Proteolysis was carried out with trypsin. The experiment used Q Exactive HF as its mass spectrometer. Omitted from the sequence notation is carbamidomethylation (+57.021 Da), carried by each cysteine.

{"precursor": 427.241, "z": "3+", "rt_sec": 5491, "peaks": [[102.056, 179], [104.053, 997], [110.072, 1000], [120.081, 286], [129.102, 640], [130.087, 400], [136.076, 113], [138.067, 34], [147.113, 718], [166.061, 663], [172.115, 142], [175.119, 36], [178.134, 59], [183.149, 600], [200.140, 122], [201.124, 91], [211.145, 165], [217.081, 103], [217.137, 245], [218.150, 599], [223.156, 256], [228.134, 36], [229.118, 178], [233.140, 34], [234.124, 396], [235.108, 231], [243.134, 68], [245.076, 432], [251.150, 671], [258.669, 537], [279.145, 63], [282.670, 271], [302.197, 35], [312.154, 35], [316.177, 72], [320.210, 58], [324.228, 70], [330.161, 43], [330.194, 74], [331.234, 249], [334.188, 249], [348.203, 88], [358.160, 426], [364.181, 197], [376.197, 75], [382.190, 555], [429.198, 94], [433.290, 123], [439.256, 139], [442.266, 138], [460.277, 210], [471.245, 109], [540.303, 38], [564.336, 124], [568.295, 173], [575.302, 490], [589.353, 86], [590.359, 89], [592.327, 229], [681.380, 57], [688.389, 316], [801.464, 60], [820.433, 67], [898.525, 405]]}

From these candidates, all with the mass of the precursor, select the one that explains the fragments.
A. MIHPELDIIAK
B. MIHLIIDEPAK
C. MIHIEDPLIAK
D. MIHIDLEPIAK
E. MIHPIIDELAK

E. Matched b and y fragment ions: 6 for A, 4 for B, 5 for C, 5 for D and 11 for E.

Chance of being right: 0.99
What each peak is:
110.072 → imm. H
104.053 → imm. M
147.113 → y1
251.150 → int IH
129.102 → y1-H2O
183.149 → int PI-CO
218.150 → y2
382.190 → b3
575.302 → y5
245.076 → int DE
358.160 → int IDE
898.525 → y8
130.087 → y1-NH3
688.389 → y6
223.156 → int IH-CO
331.234 → y3
217.137 → a2
592.327 → b5
460.277 → y4
364.181 → b3-H2O
102.056 → imm. E
229.118 → int ID
568.295 → int PIIDE
211.145 → int PI
439.256 → int PIID
442.266 → y4-H2O
564.336 → a5
200.140 → y2-H2O
471.245 → int IIDE
217.081 → int DE-CO
429.198 → int DELA
201.124 → y2-NH3
348.203 → int IHP
324.228 → int PII
243.134 → int EL
820.433 → b7
801.464 → y7
681.380 → int PIIDEL